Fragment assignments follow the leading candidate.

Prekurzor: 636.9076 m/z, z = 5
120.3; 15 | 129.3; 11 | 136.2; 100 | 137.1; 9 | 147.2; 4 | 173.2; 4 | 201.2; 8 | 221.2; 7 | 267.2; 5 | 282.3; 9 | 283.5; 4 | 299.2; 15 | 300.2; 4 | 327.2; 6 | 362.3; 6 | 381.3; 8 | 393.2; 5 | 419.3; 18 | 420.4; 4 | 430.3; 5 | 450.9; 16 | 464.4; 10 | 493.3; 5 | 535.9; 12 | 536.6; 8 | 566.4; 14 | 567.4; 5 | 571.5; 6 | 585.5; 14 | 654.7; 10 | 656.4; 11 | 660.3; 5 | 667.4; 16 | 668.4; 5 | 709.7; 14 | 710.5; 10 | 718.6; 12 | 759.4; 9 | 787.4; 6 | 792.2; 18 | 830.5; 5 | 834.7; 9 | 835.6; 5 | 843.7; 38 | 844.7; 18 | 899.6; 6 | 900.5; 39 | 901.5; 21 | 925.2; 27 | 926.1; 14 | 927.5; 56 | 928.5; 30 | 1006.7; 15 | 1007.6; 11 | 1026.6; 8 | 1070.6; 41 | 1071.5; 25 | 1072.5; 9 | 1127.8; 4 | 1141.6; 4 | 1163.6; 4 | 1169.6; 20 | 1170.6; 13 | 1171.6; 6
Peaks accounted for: imm Y at 136.2 | y9 at 927.5 | b10 at 1070.6 | b8 at 900.5 | y16 2+ at 843.7 | y9 13C at 928.5 | y17 2+ at 925.2 | b10 13C at 1071.5 | b8 13C at 901.5 | b11 at 1169.6 | y15 2+ at 792.2 | y5 at 419.3 | b8 2+ at 450.9 | y7 at 667.4 | imm F at 120.3 | y18 2+ at 1006.7 | y6 at 566.4 | b11 2+ or b5 at 585.5 | b11 13C at 1170.6 | b10 2+ at 535.9 | y14 2+ at 718.6 | b6 at 656.4 | y9 2+ at 464.4 | b2 at 201.2 | y10 at 1026.6 | y4 at 362.3 | b7 2+ at 393.2 | y7 13C at 668.4 | y8 at 830.5 | y5 13C at 420.4 | y1 at 147.2 | a2 at 173.2 | b20 2+ at 1127.8 | y11 at 1163.6
Putative peptide: ISRVEAEDLGVYYCFQGSHVPYTFGGGTK (confidence 99%)
Molecular formula: C144H210N36O44S
Monoisotopic mass: 3179.5022 Da
Mass error: -0.2 ppm
Explained intensity: 73%
Bonds covered: 19 of 28
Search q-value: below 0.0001
Neutral mass: 3179.502 Da

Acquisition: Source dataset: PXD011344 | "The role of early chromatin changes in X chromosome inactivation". Source species: Mus musculus. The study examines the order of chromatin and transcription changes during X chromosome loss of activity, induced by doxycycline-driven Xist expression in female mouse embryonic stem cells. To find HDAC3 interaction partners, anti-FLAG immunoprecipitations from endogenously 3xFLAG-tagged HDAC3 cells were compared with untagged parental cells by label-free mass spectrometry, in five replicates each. Recorded for this sample: strain: TX1072 female embryonic stem cell line or derived clone; material: embryonic stem cell nuclear extract; extract: anti-FLAG immunoprecipitation, on-bead digest. Enzyme used for proteolysis: trypsin. Acquisition details: instrument Orbitrap Fusion, fragmentation HCD. The fragment scans are low resolution (about ±0.5 m/z).